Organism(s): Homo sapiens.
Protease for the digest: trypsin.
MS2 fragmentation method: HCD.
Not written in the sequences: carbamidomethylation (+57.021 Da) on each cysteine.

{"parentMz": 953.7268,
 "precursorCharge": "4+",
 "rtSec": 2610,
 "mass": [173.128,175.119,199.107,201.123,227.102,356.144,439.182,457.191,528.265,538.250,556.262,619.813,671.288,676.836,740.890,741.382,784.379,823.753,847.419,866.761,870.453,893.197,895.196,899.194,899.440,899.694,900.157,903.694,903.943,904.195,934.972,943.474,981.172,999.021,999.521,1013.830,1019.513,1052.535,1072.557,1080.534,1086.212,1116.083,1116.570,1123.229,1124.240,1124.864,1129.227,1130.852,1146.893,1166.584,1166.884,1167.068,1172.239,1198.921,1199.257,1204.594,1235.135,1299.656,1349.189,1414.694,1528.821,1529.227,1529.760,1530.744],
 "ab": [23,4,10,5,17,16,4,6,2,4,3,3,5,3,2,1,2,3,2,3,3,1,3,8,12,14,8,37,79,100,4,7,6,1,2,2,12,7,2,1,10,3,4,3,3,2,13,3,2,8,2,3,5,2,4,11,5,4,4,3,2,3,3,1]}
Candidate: SLPEETVDLMVEHTSFKEMKKNPMTNYTTVRR
P(correct): 99%
Not ruled out: none in contention
Monoisotopic mass: 3810.8743 Da
Mass error: +1.0 ppm
Intensity explained: 79%
Bonds covered: 20 of 31
Source protein: Sulfotransferase 1A2 (SULT1A2, P50226)
Residues: 214-245
Residues whose order the peaks leave open: S1-L2, H13-T14, M19-K20, P23-R31
Assignments:
y1: 175.119
y10²⁺: 619.813
y11²⁺: 676.836
y12²⁺: 740.890
y14²⁺: 870.453
y15²⁺: 934.972
y16²⁺: 999.021
y17²⁺: 1072.557
y18²⁺: 1116.083
y20²⁺: 1235.135
y20³⁺: 823.753
y21²⁺: 1299.656
y21³⁺: 866.761
y22²⁺: 1349.189
y23²⁺: 1414.694
y23³⁺: 943.474
y24³⁺: 981.172
y25³⁺: 1019.513
y26³⁺: 1052.535
y27³⁺: 1086.212
y28³⁺: 1129.227
y29³⁺: 1172.239
y30³⁺: 1204.594
y30⁴⁺: 903.694
b2: 201.123
b5: 556.262
b20²⁺: 1166.584
b5-H2O: 538.250
b16-H2O²⁺: 899.440
a2: 173.128
a5: 528.265
internal PEE: 356.144
internal PEET: 457.191
internal PEETVD: 671.288
y30⁴⁺+i: 903.943
y30⁴⁺+2i: 904.195
y16²⁺+i: 999.521